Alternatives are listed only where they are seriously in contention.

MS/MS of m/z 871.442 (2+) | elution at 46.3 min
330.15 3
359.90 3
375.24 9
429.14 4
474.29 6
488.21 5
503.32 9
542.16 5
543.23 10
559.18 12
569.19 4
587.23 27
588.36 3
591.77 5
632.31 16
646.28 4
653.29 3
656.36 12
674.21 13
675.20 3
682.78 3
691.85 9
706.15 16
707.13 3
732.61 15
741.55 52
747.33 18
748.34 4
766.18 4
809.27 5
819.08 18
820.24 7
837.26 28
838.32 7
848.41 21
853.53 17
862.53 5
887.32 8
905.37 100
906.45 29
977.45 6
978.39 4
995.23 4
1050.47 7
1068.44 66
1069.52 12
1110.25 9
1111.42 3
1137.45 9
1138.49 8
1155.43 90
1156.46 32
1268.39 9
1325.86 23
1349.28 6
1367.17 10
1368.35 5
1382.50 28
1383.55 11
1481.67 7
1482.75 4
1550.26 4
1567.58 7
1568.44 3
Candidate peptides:
#1 LFVGGLSYGTDEQSLR, 0.99
Mods: none
Elemental formula: C77H120N20O26
Calculated monoisotopic mass: 1740.8683 Da
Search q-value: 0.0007
Protein: Os12g0502200 protein (LOC_Os12g31800, Q2QQ97)
Organism: Oryza sativa
Explained peaks: 375.24 (y3); 503.32 (y4); 632.31 (y5); 747.33 (y6); 848.41 (y7); 905.37 (y8); 1068.44 (y9); 1155.43 (y10); 1268.39 (y11); 1325.86 (y12); 1382.50 (y13); 691.85 (y13(2+)); 1481.67 (y14); 741.55 (y14(2+)); 474.29 (b5); 587.23 (b6); 674.21 (b7); 837.26 (b8); 1110.25 (b11); 1567.58 (b15); 887.32 (y8-H2O); 1050.47 (y9-H2O); 1137.45 (y10-H2O); 656.36 (b7-H2O); 977.45 (b10-H2O); 559.18 (a6); 646.28 (a7); 862.53 (p-H2O(2+)); 588.36 (b6 M+1); 675.20 (b7 M+1); 748.34 (y6 M+1); 838.32 (b8 M+1); 906.45 (y8 M+1); 978.39 (b10-H2O M+1); 1069.52 (y9 M+1); 1111.42 (b11 M+1); 1156.46 (y10 M+1); 1383.55 (y13 M+1); 1482.75 (y14 M+1); 1568.44 (b15 M+1)

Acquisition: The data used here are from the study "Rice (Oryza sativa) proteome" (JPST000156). organism=Oryza sativa. Recorded for this sample: material: undifferentiated cultured cells; extract: tryptic digest; fraction: SCX flow-through. The digesting enzyme was trypsin. Fragment spectra were generated by CID and measured on LTQ Orbitrap. MS2 resolution: low (0.5 m/z tolerance).